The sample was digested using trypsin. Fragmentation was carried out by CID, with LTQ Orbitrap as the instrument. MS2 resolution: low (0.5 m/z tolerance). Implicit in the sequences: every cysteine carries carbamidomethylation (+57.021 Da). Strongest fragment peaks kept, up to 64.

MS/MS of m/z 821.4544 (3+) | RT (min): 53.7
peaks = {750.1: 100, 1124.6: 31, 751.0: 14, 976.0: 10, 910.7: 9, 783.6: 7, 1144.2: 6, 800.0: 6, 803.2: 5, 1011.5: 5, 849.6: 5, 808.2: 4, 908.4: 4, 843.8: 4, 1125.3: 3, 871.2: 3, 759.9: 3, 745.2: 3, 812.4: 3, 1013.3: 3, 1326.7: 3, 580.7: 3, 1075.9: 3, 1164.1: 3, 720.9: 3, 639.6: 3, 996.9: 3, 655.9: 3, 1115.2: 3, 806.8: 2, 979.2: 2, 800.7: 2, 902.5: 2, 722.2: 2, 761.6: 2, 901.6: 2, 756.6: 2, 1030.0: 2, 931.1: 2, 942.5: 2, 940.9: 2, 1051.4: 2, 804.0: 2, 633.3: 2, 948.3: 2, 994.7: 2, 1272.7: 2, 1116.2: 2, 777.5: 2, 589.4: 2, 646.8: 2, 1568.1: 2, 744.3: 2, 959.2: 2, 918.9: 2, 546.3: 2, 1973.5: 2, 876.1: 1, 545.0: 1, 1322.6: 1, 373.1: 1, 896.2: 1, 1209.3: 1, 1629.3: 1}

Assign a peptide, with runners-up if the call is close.
- ITPEAPVGPGPKEALEAFLAIGER, probability 0.99

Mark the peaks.
750.1 y22^3+ | 849.6 y16^2+ | 976.0 y19^2+ | 1011.5 y20^2+ | 1124.6 y22^2+ | 1326.7 b14-H2O

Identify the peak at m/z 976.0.
For m/z 976.0, the assignment is y19^2+: the last 19 residues (PVGPGPKEALEAFLAIGER), charge 2+.

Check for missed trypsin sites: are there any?
Missed after K12; count 1.

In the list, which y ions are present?
y16, y19, y20 and y22.

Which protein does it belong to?
Succinyl-diaminopimelate desuccinylase (C8U37_109141, A0A2T5IKL9), residues 35 to 58.